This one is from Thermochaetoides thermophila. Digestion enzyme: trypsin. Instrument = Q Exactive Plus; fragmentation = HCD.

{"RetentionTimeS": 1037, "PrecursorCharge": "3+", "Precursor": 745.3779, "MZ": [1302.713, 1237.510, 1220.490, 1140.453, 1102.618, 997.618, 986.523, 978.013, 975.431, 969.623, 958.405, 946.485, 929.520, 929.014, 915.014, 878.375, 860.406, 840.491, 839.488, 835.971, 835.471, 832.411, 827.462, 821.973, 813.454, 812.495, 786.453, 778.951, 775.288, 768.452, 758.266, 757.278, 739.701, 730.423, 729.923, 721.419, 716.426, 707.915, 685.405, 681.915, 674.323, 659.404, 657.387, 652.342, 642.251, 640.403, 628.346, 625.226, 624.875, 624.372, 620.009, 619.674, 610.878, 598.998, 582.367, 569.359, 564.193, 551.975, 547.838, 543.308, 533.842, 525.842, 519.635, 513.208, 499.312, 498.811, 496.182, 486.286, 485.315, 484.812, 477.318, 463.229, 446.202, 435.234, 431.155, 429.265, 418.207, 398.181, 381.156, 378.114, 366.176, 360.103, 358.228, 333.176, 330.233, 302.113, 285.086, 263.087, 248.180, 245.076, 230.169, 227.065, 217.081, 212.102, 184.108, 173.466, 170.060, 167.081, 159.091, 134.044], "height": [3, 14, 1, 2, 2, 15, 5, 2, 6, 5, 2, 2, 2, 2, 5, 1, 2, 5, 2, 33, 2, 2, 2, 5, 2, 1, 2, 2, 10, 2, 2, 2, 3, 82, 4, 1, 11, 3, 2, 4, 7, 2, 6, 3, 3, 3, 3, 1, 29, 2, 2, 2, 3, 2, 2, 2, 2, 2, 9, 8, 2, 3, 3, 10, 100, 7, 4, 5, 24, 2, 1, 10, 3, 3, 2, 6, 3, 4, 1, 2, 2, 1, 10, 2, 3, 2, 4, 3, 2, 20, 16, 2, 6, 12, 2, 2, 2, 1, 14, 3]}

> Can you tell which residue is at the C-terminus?
Residue: aspartate (D).

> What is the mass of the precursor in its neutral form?
Computed: 2233.112 Da. Method: (m/z − 1.00728) × 3.

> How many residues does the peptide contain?
The peptide has 17 residues.

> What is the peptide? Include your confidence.
[TMT6plex]-QAGGPK[TMT6plex]PPGPNPNWDED (99%)

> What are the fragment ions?
  134.044 y_1
  159.091 imm. W
  184.108 internal PN-CO
  212.102 internal PN
  230.169 intact tag
  245.076 y_2-H2O
  263.087 y_2
  302.113 internal WD
  330.233 a_1
  358.228 b_1
  360.103 y_3-H2O
  366.176 internal PGPN
  378.114 y_3
  398.181 internal PNW
  429.265 b_2
  431.155 internal WDE
  463.229 internal PPGPN
  486.286 b_3
  499.312 b_6^2
  513.208 internal PNWD
  543.308 b_4
  547.838 b_7^2
  564.193 y_4
  569.359 internal GGPK[TMT6plex]
  624.875 b_9^2
  642.251 internal PNWDE
  721.419 b_11-H2O^2
  730.423 b_11^2
  739.701 parent-NH3^3
  757.278 y_6-H2O
  758.266 y_6-NH3
  775.288 y_6
  778.951 b_12^2
  827.462 b_13-NH3^2
  835.971 b_13^2
  929.014 b_14^2
  929.520 b_14^2+i
  969.623 a_6
  978.013 b_15-NH3^2
  986.523 b_15^2
  997.618 b_6
  1140.453 y_10
  1220.490 y_11-NH3
  1237.510 y_11

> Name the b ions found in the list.
b1, b2, b3, b4, b6, b7, b9, b11, b12, b13, b14 and b15.

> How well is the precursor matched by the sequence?
The theoretical m/z is 745.3796, which gives an error of -2.3 ppm.

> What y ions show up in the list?
y1, y2, y3, y4, y6, y10 and y11.

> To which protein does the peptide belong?
T-complex protein 1 subunit theta-like protein (CTHT_0026160, G0S6B5, Chaetomium thermophilum), residues 531 to 547.